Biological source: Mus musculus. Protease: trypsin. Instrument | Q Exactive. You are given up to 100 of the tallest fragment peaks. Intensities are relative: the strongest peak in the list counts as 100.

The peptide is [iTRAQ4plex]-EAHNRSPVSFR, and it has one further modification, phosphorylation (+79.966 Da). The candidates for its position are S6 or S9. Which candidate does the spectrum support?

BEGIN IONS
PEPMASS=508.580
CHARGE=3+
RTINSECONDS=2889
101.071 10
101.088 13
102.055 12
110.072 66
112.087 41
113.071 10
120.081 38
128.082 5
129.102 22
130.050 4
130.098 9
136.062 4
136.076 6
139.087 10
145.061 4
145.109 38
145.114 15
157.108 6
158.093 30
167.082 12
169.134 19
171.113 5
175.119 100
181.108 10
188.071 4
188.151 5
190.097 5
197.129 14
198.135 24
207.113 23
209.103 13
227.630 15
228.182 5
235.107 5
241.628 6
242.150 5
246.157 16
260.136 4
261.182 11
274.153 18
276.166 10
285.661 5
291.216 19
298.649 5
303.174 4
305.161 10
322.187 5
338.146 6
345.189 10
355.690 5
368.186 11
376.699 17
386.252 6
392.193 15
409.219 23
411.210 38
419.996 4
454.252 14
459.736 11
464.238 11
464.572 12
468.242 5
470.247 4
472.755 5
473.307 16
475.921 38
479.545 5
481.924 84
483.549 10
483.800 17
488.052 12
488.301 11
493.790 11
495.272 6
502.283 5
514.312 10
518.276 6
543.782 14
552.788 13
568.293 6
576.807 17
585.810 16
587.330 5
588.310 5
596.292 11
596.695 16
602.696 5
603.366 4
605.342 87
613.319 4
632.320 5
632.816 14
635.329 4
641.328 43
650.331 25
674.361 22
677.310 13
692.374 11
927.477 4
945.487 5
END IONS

The evidence from y5++ at 303.174, y3+ at 409.219 and y5+ at 605.342 fits S6 and not S9. S6 carries the modification: [iTRAQ4plex]-EAHNRS[Phospho]PVSFR.

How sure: 0.99
Annotation:
- y1+, 175.12
- y5+, 605.34
- imm H, 110.07
- imm R-NH3, 112.09
- p-H3PO4+++, 475.92
- whole tag, 145.11
- imm F, 120.08
- b6-H3PO4++, 411.21
- y1-NH3+, 158.09
- SF-CO internal, 207.11
- y3+, 409.22
- y6-H3PO4+, 674.36
- PV-CO internal, 169.13
- b1+, 274.15
- y10-H3PO4++, 576.81
- b5++, 376.70
- a1+, 246.16
- y3-NH3+, 392.19
- a3+, 454.25
- PV internal, 197.13
- AH internal, 209.10
- b9-H3PO4++, 552.79
- imm E, 102.06
- b5-NH3++, 368.19
- b7-H3PO4++, 459.74
- b4+, 596.29
- b3-H2O+, 464.24
- b2+, 345.19
- AH-CO internal, 181.11
- y2-NH3+, 305.16
- a4+, 568.29
- y1-H2O+, 157.11
- b3++, 241.63
- b4++, 298.65
- SF internal, 235.11
- y8-H3PO4++, 472.76
- y5-H2O+, 587.33
- y2+, 322.19
- y5-NH3+, 588.31
- y5++, 303.17